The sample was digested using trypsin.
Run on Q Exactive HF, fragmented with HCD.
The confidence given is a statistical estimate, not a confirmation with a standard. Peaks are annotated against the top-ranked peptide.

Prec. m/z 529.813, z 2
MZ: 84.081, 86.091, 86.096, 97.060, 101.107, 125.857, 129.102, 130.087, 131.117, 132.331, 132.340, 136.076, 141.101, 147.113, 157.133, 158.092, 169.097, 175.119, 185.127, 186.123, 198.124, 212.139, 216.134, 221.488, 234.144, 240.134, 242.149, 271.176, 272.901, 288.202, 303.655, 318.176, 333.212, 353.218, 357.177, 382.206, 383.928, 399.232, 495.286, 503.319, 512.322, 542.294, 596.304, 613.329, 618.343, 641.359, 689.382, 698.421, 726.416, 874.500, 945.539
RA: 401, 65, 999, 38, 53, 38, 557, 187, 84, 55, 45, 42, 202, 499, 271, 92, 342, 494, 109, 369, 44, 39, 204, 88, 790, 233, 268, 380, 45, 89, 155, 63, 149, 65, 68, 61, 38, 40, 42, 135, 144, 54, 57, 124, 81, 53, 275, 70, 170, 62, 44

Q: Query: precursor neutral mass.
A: It comes to 1057.611 Da, via (m/z − 1.00728) × 2.

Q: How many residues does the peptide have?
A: A total of 10 residues.

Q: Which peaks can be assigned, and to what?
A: y1 +K (147.113), y2 +S (234.144), y3 +V (333.212), y5 +GI (503.319), y6 +D (618.343), y7 +A (689.382), y8 +K[Carbamidomethyl] (874.500), y9 +A (945.539), b2 +LA (185.127), b6 (613.329), b7 +I (726.416), y1-18 (129.102), y1-17 (130.087), y2-18 (216.134), b3-17 (353.218), b6-17 (596.304), a2 (157.133), a7 (698.421), internal ADGI (357.177), immonium K-17 (84.081), immonium L/I (86.096), immonium K (101.107)

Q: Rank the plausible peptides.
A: LAK[Carbamidomethyl]ADGIVSK (very likely)